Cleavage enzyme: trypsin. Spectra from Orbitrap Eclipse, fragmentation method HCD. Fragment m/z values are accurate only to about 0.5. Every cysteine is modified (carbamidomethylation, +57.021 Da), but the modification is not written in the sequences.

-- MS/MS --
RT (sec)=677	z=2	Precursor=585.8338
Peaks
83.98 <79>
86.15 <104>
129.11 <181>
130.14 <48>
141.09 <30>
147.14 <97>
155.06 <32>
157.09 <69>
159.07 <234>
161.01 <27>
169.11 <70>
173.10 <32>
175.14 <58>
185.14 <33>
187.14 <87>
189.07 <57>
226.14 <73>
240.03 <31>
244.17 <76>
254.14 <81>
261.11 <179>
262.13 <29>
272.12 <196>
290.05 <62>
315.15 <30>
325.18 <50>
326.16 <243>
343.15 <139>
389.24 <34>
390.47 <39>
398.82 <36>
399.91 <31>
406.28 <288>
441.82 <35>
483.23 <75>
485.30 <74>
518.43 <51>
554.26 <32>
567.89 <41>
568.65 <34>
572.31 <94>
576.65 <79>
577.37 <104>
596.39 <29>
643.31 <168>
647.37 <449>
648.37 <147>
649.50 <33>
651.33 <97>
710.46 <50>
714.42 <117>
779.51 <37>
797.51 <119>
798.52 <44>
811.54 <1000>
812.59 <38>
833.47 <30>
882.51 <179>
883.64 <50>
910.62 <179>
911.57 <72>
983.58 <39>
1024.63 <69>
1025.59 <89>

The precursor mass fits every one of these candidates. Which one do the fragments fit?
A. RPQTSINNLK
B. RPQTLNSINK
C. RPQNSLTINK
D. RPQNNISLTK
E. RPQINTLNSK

Candidate B, RPQTLNSINK.

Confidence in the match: almost certain
What each peak is: 147.14: y1, 261.11: y2, 254.14: b2, 483.23: b4, 596.39: b5, 710.46: b6, 797.51: b7, 910.62: b8, 1024.63: b9, 244.17: y2-NH3, 779.51: b7-H2O, 226.14: a2, 882.51: a8, 129.11: a1 or y1-H2O, 86.15: imm(L/I), 798.52: b7 M+1, 911.57: b8 M+1